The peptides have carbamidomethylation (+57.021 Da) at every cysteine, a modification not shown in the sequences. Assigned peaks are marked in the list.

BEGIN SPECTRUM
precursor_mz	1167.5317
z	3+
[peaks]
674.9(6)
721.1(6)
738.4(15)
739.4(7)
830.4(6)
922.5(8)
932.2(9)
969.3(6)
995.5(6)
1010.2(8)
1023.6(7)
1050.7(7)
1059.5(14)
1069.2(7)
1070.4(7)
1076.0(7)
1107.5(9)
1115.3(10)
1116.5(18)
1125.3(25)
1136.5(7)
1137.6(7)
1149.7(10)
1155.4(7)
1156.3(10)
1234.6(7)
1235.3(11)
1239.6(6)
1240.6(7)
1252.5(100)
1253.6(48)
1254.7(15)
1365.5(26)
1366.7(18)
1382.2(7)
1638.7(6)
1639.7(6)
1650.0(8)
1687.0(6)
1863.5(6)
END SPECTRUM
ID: none found
Observed mass: 3499.573 Da

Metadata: The sample under study is from Homo sapiens. Experimental condition: strain: BT474; material: isolated integrin-associated adhesion complexes. MS/MS acquired on LTQ FT. MS2 resolution: low (0.5 m/z tolerance).